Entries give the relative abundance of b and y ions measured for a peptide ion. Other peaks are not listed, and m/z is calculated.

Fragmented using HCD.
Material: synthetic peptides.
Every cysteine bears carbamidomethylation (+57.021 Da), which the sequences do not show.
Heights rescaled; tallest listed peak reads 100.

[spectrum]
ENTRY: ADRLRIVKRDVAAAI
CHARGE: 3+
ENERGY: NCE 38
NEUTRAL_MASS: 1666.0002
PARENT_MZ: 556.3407
MZ=132.102|INT=100 [y1],
MZ=187.071|INT=5 [b2],
MZ=203.139|INT=54 [y2],
MZ=306.682|INT=33 [b5++],
MZ=343.172|INT=10 [b3],
MZ=554.857|INT=10 [b9++],
MZ=606.383|INT=6 [y11++],
MZ=612.370|INT=15 [b10++],
MZ=662.925|INT=8 [y12++],
MZ=697.423|INT=10 [b12++],
MZ=725.442|INT=20 [b6],
MZ=732.942|INT=19 [b13++],
MZ=768.460|INT=29 [b14++],
MZ=942.573|INT=7 [y9],
MZ=1055.657|INT=8 [y10]

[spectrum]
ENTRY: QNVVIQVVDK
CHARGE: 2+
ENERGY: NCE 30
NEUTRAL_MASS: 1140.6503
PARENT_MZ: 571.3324
MZ=147.113|INT=35 [y1],
MZ=243.109|INT=27 [b2],
MZ=262.140|INT=50 [y2],
MZ=342.177|INT=26 [b3],
MZ=351.213|INT=3 [y6++],
MZ=361.208|INT=35 [y3],
MZ=400.747|INT=3 [y7++],
MZ=441.246|INT=4 [b4],
MZ=460.277|INT=29 [y4],
MZ=588.335|INT=39 [y5],
MZ=701.419|INT=100 [y6],
MZ=800.488|INT=81 [y7],
MZ=899.556|INT=33 [y8],
MZ=1013.599|INT=9 [y9]

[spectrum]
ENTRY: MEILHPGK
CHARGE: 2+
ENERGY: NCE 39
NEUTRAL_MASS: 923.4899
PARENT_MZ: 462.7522
MZ=147.113|INT=16 [y1],
MZ=204.134|INT=30 [y2],
MZ=219.627|INT=1 [y4++],
MZ=261.090|INT=44 [b2],
MZ=276.169|INT=1 [y5++],
MZ=301.187|INT=100 [y3],
MZ=374.174|INT=6 [b3],
MZ=438.246|INT=11 [y4],
MZ=551.330|INT=6 [y5],
MZ=664.414|INT=9 [y6],
MZ=793.457|INT=5 [y7]

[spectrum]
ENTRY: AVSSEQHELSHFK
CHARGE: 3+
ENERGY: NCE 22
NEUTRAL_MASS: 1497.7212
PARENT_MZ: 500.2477
MZ=147.113|INT=1 [y1],
MZ=171.113|INT=9 [b2],
MZ=258.145|INT=1 [b3],
MZ=294.181|INT=1 [y2],
MZ=431.240|INT=1 [y3],
MZ=449.233|INT=1 [y7++],
MZ=513.262|INT=1 [y8++],
MZ=518.272|INT=1 [y4],
MZ=577.783|INT=1 [y9++],
MZ=621.299|INT=5 [y10++],
MZ=631.356|INT=1 [y5],
MZ=664.815|INT=100 [y11++],
MZ=676.815|INT=1 [b12++],
MZ=714.349|INT=3 [y12++],
MZ=760.399|INT=1 [y6],
MZ=897.458|INT=1 [y7]

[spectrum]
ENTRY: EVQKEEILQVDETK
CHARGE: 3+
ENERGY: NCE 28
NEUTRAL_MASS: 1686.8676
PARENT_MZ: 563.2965
MZ=147.113|INT=4 [y1],
MZ=229.118|INT=6 [b2],
MZ=248.160|INT=21 [y2],
MZ=296.153|INT=3 [y5++],
MZ=357.177|INT=2 [b3],
MZ=360.182|INT=7 [y6++],
MZ=372.182|INT=5 [b6++],
MZ=377.203|INT=9 [y3],
MZ=416.724|INT=15 [y7++],
MZ=428.724|INT=3 [b7++],
MZ=473.266|INT=1 [y8++],
MZ=485.266|INT=5 [b8++],
MZ=485.272|INT=5 [b4],
MZ=492.230|INT=39 [y4],
MZ=549.295|INT=1 [b9++],
MZ=591.298|INT=88 [y5],
MZ=614.314|INT=3 [b5],
MZ=666.356|INT=11 [y11++],
MZ=719.357|INT=100 [y6],
MZ=730.386|INT=9 [y12++],
MZ=743.357|INT=32 [b6],
MZ=779.920|INT=2 [y13++],
MZ=832.441|INT=47 [y7],
MZ=856.441|INT=38 [b7],
MZ=945.525|INT=4 [y8],
MZ=969.525|INT=7 [b8],
MZ=1074.568|INT=1 [y9],
MZ=1097.584|INT=1 [b9],
MZ=1203.610|INT=2 [y10]

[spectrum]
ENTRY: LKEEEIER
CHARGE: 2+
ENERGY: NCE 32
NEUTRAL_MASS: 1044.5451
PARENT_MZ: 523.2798
MZ=175.119|INT=7 [y1],
MZ=242.186|INT=15 [b2],
MZ=273.648|INT=1 [y4++],
MZ=304.162|INT=3 [y2],
MZ=371.229|INT=7 [b3],
MZ=417.246|INT=5 [y3],
MZ=466.738|INT=51 [y7++],
MZ=500.271|INT=1 [b4],
MZ=546.288|INT=9 [y4],
MZ=629.314|INT=1 [b5],
MZ=675.331|INT=22 [y5],
MZ=742.398|INT=1 [b6],
MZ=804.373|INT=100 [y6],
MZ=871.441|INT=1 [b7],
MZ=932.468|INT=7 [y7]

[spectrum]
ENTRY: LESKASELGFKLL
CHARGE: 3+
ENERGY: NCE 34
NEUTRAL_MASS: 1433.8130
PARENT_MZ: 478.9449
MZ=132.102|INT=40 [y1],
MZ=243.134|INT=100 [b2],
MZ=245.186|INT=59 [y2],
MZ=260.678|INT=7 [y4++],
MZ=289.189|INT=3 [y5++],
MZ=308.669|INT=2 [b6++],
MZ=330.166|INT=15 [b3],
MZ=345.731|INT=6 [y6++],
MZ=373.190|INT=7 [b7++],
MZ=373.281|INT=89 [y3],
MZ=458.261|INT=5 [b4],
MZ=520.349|INT=19 [y4],
MZ=529.298|INT=21 [b5],
MZ=553.334|INT=6 [y10++],
MZ=577.371|INT=60 [y5],
MZ=595.824|INT=8 [b11++],
MZ=596.850|INT=16 [y11++],
MZ=616.330|INT=22 [b6],
MZ=652.366|INT=11 [b12++],
MZ=661.372|INT=8 [y12++],
MZ=690.455|INT=16 [y6],
MZ=745.373|INT=43 [b7],
MZ=819.497|INT=4 [y7],
MZ=858.457|INT=2 [b8],
MZ=906.529|INT=13 [y8],
MZ=915.478|INT=3 [b9],
MZ=977.567|INT=21 [y9],
MZ=1062.547|INT=3 [b10],
MZ=1105.662|INT=2 [y10]

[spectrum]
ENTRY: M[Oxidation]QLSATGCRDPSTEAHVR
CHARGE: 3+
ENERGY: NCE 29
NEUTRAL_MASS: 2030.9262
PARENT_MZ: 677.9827
MZ=175.119|INT=5 [y1],
MZ=276.101|INT=24 [b2],
MZ=389.185|INT=15 [b3],
MZ=448.733|INT=3 [y8++],
MZ=476.217|INT=2 [b4],
MZ=482.283|INT=3 [y4],
MZ=568.745|INT=2 [b10++],
MZ=584.297|INT=2 [y10++],
MZ=664.312|INT=2 [y11++],
MZ=692.823|INT=14 [y12++],
MZ=712.374|INT=2 [y6],
MZ=743.347|INT=21 [y13++],
MZ=778.865|INT=26 [y14++],
MZ=799.406|INT=2 [y7],
MZ=822.381|INT=100 [y15++],
MZ=878.923|INT=70 [y16++],
MZ=896.458|INT=10 [y8],
MZ=942.953|INT=10 [y17++]

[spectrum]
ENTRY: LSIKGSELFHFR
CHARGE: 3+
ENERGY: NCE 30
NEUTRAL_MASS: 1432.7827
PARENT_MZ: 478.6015
MZ=175.119|INT=21 [y1],
MZ=201.123|INT=48 [b2],
MZ=230.127|INT=33 [y3++],
MZ=303.661|INT=24 [y4++],
MZ=322.187|INT=29 [y2],
MZ=360.203|INT=16 [y5++],
MZ=459.246|INT=76 [y3],
MZ=496.751|INT=52 [y8++],
MZ=560.799|INT=100 [y9++],
MZ=606.315|INT=52 [y4],
MZ=617.341|INT=41 [y10++],
MZ=660.857|INT=57 [y11++],
MZ=715.398|INT=35 [b7],
MZ=719.399|INT=11 [y5],
MZ=828.483|INT=13 [b8],
MZ=992.495|INT=25 [y8]

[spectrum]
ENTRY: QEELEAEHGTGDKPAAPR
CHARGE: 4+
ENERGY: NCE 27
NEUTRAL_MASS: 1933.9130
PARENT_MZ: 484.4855
MZ=175.119|INT=5 [y1],
MZ=256.153|INT=88 [y5++],
MZ=258.108|INT=7 [b2],
MZ=272.172|INT=5 [y2],
MZ=320.200|INT=8 [y6++],
MZ=343.209|INT=10 [y3],
MZ=369.528|INT=19 [y11+++],
MZ=406.225|INT=5 [y8++],
MZ=412.542|INT=7 [y12+++],
MZ=414.246|INT=20 [y4],
MZ=436.221|INT=98 [y13+++],
MZ=456.749|INT=4 [y9++],
MZ=479.236|INT=100 [y14+++],
MZ=485.259|INT=85 [y10++],
MZ=511.299|INT=63 [y5],
MZ=516.930|INT=73 [y15+++],
MZ=553.789|INT=17 [y11++],
MZ=559.945|INT=27 [y16+++],
MZ=618.310|INT=6 [y12++],
MZ=653.829|INT=18 [y13++],
MZ=718.350|INT=14 [y14++]

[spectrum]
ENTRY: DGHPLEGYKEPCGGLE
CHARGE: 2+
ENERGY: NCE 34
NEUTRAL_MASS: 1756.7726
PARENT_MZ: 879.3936
MZ=148.060|INT=12 [y1],
MZ=261.145|INT=4 [y2],
MZ=310.115|INT=100 [b3],
MZ=407.167|INT=5 [b4],
MZ=520.251|INT=9 [b5],
MZ=535.218|INT=3 [y5],
MZ=632.271|INT=48 [y6],
MZ=649.294|INT=11 [b6],
MZ=706.315|INT=5 [b7],
MZ=761.313|INT=4 [y7],
MZ=805.867|INT=5 [b15++],
MZ=869.379|INT=7 [b8],
MZ=889.408|INT=7 [y8],
MZ=997.474|INT=3 [b9],
MZ=1052.472|INT=3 [y9],
MZ=1109.493|INT=10 [y10],
MZ=1126.516|INT=5 [b10],
MZ=1238.536|INT=3 [y11],
MZ=1448.673|INT=7 [y13]

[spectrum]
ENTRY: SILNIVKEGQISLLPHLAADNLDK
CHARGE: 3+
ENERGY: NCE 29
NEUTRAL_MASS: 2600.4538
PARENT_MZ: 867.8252
MZ=147.113|INT=13 [y1],
MZ=201.123|INT=31 [b2],
MZ=262.140|INT=15 [y2],
MZ=314.207|INT=15 [b3],
MZ=375.224|INT=3 [y3],
MZ=428.250|INT=26 [b4],
MZ=489.267|INT=18 [y4],
MZ=498.759|INT=18 [y9++],
MZ=541.334|INT=22 [b5],
MZ=541.814|INT=8 [b10++],
MZ=547.285|INT=73 [y10++],
MZ=598.356|INT=6 [b11++],
MZ=603.828|INT=6 [y11++],
MZ=640.403|INT=10 [b6],
MZ=641.872|INT=9 [b12++],
MZ=675.331|INT=11 [y6],
MZ=698.414|INT=2 [b13++],
MZ=703.886|INT=6 [y13++],
MZ=746.368|INT=21 [y7],
MZ=760.428|INT=20 [y14++],
MZ=852.968|INT=7 [y16++],
MZ=859.452|INT=32 [y8],
MZ=872.012|INT=6 [b16++],
MZ=897.540|INT=5 [b8],
MZ=917.489|INT=7 [y17++],
MZ=928.554|INT=5 [b17++],
MZ=954.562|INT=3 [b9],
MZ=964.072|INT=3 [b18++],
MZ=981.536|INT=18 [y18++],
MZ=996.511|INT=12 [y9],
MZ=1031.071|INT=22 [y19++],
MZ=1057.104|INT=8 [b20++],
MZ=1082.620|INT=14 [b10],
MZ=1087.613|INT=7 [y20++],
MZ=1093.564|INT=100 [y10],
MZ=1114.126|INT=5 [b21++],
MZ=1144.634|INT=5 [y21++],
MZ=1170.668|INT=3 [b22++],
MZ=1195.704|INT=7 [b11],
MZ=1201.176|INT=5 [y22++],
MZ=1206.648|INT=10 [y11],
MZ=1228.181|INT=5 [b23++],
MZ=1282.737|INT=4 [b12],
MZ=1319.732|INT=4 [y12],
MZ=1395.821|INT=7 [b13],
MZ=1406.764|INT=7 [y13],
MZ=1508.905|INT=9 [b14],
MZ=1519.848|INT=3 [y14]

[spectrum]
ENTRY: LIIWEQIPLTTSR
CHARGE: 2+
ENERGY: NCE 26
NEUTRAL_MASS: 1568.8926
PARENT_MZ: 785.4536
MZ=175.119|INT=1 [y1],
MZ=227.175|INT=36 [b2],
MZ=262.151|INT=2 [y2],
MZ=337.695|INT=1 [y6++],
MZ=340.259|INT=17 [b3],
MZ=363.199|INT=4 [y3],
MZ=458.267|INT=1 [y8++],
MZ=464.246|INT=4 [y4],
MZ=522.788|INT=1 [y9++],
MZ=526.339|INT=8 [b4],
MZ=577.330|INT=2 [y5],
MZ=615.828|INT=8 [y10++],
MZ=655.381|INT=7 [b5],
MZ=672.370|INT=9 [y11++],
MZ=674.383|INT=100 [y6],
MZ=728.912|INT=1 [y12++],
MZ=783.440|INT=15 [b6],
MZ=787.467|INT=22 [y7],
MZ=896.524|INT=10 [b7],
MZ=915.526|INT=36 [y8],
MZ=993.577|INT=1 [b8],
MZ=1044.568|INT=41 [y9],
MZ=1106.661|INT=1 [b9],
MZ=1207.708|INT=1 [b10],
MZ=1230.648|INT=40 [y10],
MZ=1343.732|INT=12 [y11]

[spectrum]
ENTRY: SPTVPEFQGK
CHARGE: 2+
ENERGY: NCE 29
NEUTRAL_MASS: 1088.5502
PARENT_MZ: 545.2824
MZ=147.113|INT=1 [y1],
MZ=185.092|INT=9 [b2],
MZ=204.134|INT=2 [y2],
MZ=286.140|INT=13 [b3],
MZ=332.193|INT=3 [y3],
MZ=353.182|INT=13 [y6++],
MZ=385.208|INT=6 [b4],
MZ=402.716|INT=1 [y7++],
MZ=479.261|INT=7 [y4],
MZ=501.766|INT=8 [y9++],
MZ=608.304|INT=2 [y5],
MZ=611.304|INT=1 [b6],
MZ=705.357|INT=100 [y6],
MZ=804.425|INT=10 [y7],
MZ=905.473|INT=12 [y8],
MZ=1002.525|INT=1 [y9]